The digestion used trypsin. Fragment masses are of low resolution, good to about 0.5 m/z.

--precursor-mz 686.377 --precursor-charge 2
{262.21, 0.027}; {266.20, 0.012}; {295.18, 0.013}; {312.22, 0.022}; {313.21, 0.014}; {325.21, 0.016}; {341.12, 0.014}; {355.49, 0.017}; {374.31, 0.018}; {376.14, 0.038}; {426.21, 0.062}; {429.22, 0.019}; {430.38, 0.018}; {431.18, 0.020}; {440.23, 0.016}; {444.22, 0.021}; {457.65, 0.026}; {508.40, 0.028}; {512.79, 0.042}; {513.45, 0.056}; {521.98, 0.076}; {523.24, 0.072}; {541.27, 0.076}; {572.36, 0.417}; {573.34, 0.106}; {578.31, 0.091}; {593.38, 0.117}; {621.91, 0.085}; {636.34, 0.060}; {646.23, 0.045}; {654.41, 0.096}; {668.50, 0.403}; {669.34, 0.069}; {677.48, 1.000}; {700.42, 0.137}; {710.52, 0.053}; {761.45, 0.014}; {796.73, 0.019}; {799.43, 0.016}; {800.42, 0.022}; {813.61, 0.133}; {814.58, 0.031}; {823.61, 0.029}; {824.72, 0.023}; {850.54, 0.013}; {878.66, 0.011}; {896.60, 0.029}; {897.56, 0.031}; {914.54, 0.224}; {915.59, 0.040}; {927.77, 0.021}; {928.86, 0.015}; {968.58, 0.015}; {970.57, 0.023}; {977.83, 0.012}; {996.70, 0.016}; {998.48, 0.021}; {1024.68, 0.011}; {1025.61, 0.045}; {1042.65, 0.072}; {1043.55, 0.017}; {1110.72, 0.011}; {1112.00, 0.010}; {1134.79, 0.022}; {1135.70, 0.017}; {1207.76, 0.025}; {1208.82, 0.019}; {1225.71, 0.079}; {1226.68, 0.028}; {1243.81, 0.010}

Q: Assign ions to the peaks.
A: {"y2": 262.21, "b3-H2O": 312.22, "y3": 376.14, "y9++": 521.98, "b5-H2O": 541.27, "y5": 572.36, "y5 isotope": 573.34, "y10++": 578.31, "y11++": 621.91, "b6-H2O": 654.41, "precursor-H2O++": 677.48, "y6": 700.42, "b7": 800.42, "y7": 813.61, "y7 isotope": 814.58, "y8-H2O": 896.60, "y8": 914.54, "y8 isotope": 915.59, "y9-NH3": 1025.61, "y9": 1042.65, "y9 isotope": 1043.55, "b11-H2O": 1207.76, "b11-H2O isotope": 1208.82}

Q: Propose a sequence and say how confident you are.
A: ESIQTLKPVNDK 99%

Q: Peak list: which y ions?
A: y2, y3, y5, y6, y7, y8, y9, y10 and y11.

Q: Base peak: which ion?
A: The ion observed at m/z 677.48 is precursor-H2O++. It represents the whole peptide after loss of water.

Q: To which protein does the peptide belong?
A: 5-methyltetrahydrofolate-homocysteine methyltransferase (metH, A0A0H3KAS5), residues 280 to 291.